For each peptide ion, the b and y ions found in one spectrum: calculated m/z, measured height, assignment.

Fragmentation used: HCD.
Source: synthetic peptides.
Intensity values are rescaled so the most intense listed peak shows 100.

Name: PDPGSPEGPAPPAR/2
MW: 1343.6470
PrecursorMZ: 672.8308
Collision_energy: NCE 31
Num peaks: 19
175.119 3 y1
213.087 18 b2
343.209 3 y3
367.161 3 b4
440.262 17 y4
446.238 23 y9^2
454.193 12 b5
489.754 7 y10^2
566.791 100 y12^2
608.352 14 y6
624.304 6 y13^2
665.373 26 y7
794.416 6 y8
891.468 71 y9
905.400 2 b10
978.500 10 y10
1035.522 12 y11
1132.575 25 y12
1247.601 2 y13

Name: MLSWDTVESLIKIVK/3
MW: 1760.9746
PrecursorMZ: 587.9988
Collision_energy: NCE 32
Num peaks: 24
147.113 22 y1
245.132 45 b2
246.181 17 y2
332.164 10 b3
357.268 2 y6^2
359.265 11 y3
400.784 6 y7^2
465.305 4 y8^2
487.360 18 y4
514.839 6 y9^2
565.363 14 y10^2
600.444 15 y5
622.877 33 y11^2
633.270 2 b5
713.528 8 y6
715.916 23 y12^2
734.318 2 b6
759.432 100 y13^2
800.560 26 y7
815.974 25 y14^2
929.603 45 y8
1028.671 17 y9
1129.719 15 y10
1244.746 22 y11

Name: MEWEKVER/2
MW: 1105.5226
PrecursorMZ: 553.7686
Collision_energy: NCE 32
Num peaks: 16
175.119 21 y1
261.090 48 b2
266.166 2 y4^2
304.162 13 y2
330.687 1 y5^2
403.230 30 y3
423.727 100 y6^2
447.170 12 b3
488.248 34 y7^2
531.325 64 y4
576.212 6 b4
660.367 65 y5
803.376 3 b6
846.447 95 y6
932.418 2 b7
975.489 28 y7